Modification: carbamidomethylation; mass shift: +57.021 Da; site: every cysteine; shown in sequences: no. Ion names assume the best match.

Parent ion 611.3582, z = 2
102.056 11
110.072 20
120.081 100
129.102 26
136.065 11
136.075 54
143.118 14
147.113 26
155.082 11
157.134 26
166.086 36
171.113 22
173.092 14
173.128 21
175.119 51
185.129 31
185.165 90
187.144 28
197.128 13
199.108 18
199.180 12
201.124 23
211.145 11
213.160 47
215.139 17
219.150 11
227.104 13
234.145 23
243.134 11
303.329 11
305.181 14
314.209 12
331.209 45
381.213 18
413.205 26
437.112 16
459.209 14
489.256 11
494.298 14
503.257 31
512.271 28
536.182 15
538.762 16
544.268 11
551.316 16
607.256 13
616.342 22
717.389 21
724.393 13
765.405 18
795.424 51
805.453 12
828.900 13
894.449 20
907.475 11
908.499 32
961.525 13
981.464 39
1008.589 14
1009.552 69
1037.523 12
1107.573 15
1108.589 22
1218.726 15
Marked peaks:
| m/z | ion |
|---|---|
| 102.056 | imm(E) |
| 120.081 | imm(F) |
| 129.102 | y1-18 |
| 147.113 | y1 |
| 185.165 | a2 |
| 213.160 | b2 |
| 234.145 | y2 |
| 314.209 | b3 |
| 381.213 | y3 |
| 494.298 | y4 |
| 724.393 | y6 |
| 795.424 | y7 |
| 908.499 | y8 |
| 1009.552 | y9 |
Match: IVTLATELFSK (near certain)
Modified residues: none | Calculated monoisotopic mass: 1220.7016 Da | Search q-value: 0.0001 | Observed mass: 1220.702 Da | Stretches of unproven order: I1-V2, T6-E7

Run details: Cleavage enzyme: trypsin. MS/MS fragmentation: HCD.